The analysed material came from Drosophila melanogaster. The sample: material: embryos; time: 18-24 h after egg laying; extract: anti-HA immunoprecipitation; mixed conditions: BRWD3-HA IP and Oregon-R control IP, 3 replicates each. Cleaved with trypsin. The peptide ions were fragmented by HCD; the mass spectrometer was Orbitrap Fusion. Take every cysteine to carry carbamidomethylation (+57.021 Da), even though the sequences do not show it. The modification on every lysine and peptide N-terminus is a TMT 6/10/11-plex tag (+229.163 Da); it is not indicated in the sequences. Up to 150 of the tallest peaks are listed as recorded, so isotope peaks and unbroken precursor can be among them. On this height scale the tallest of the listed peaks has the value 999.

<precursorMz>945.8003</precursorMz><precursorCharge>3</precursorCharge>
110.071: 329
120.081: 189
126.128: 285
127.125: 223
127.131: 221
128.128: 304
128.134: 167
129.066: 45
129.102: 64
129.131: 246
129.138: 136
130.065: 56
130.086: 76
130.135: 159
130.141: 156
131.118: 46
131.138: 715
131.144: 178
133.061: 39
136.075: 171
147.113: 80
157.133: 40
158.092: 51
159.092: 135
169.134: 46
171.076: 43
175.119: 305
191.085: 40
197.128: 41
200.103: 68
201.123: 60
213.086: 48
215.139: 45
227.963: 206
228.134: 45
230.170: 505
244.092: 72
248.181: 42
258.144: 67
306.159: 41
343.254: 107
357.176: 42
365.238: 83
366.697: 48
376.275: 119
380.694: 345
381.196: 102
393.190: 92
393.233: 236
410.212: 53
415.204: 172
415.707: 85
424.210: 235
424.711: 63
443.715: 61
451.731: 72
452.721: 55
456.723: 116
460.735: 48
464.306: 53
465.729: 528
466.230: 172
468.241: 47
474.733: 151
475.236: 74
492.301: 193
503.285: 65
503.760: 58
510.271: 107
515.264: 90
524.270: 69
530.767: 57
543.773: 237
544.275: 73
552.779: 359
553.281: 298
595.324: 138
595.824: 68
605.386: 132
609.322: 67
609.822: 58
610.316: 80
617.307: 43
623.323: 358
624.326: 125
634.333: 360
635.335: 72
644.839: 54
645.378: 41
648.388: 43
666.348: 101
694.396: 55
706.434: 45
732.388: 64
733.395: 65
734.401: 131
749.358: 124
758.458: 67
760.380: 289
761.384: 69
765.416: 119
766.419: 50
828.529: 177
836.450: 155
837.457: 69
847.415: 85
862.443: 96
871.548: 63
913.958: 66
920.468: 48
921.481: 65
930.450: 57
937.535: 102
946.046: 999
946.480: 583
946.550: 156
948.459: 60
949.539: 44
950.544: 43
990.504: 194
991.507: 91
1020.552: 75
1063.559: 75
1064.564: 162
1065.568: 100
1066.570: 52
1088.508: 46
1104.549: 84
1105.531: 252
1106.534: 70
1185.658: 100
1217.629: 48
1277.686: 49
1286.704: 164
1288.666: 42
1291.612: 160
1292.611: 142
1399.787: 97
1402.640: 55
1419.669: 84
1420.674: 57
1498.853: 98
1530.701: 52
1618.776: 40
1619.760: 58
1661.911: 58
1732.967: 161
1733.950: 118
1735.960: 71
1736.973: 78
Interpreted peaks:
175.119 → y1
306.159 → y2
393.190 → y3
634.333 → y5
749.358 → y6
862.443 → y7
990.504 → y8
1105.531 → y9
1291.612 → y10
1419.669 → y11
393.233 → b1
623.323 → b3
760.380 → b4
380.694 → b4 2+
847.415 → b5
424.210 → b5 2+
948.459 → b6
474.733 → b6 2+
524.270 → b7 2+
1104.549 → b8
552.779 → b8 2+
1217.629 → b9
609.322 → b9 2+
1288.666 → b10
644.839 → b10 2+
158.092 → y1-NH3
617.307 → y5-NH3
1088.508 → y9-NH3
1402.640 → y11-NH3
1530.701 → y12-NH3
415.204 → b5-H2O 2+
930.450 → b6-H2O
465.729 → b6-H2O 2+
515.264 → b7-H2O 2+
543.773 → b8-H2O 2+
365.238 → a1
595.324 → a3
732.388 → a4
920.468 → a6
200.103 → internal AQ
201.123 → internal TV
244.092 → internal DQ
258.144 → internal TVG
357.176 → internal DQL
110.071 → immonium H
136.075 → immonium Y
159.092 → immonium W
230.170 → whole tag
126.128 → tag reporter
127.125 → tag reporter
127.131 → tag reporter
128.128 → tag reporter
128.134 → tag reporter
129.131 → tag reporter
129.138 → tag reporter
130.135 → tag reporter
130.141 → tag reporter
131.138 → tag reporter
131.144 → tag reporter
381.196 → b4 2+ isotope
415.707 → b5-H2O 2+ isotope
424.711 → b5 2+ isotope
466.230 → b6-H2O 2+ isotope
475.236 → b6 2+ isotope
544.275 → b8-H2O 2+ isotope
553.281 → b8 2+ isotope
609.822 → b9 2+ isotope
624.326 → b3 isotope
635.335 → y5 isotope
761.384 → b4 isotope
991.507 → y8 isotope
1106.534 → y9 isotope
1292.611 → y10 isotope
1420.674 → y11 isotope
Putative peptide: YTEHSTVGLAQQWDQLDQLSMR
ID confidence: 99%
Alternatives: none
Chemical formula: C120[13C]4H192N33[15N]O40S
Monoisotopic mass: 2834.3860 Da
Intensity explained: 61%
Bonds covered: 19 of 21
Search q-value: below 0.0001
Protein match: Spectrin alpha chain (alpha-Spec, P13395)
Species: Drosophila melanogaster
Observed mass: 2834.379 Da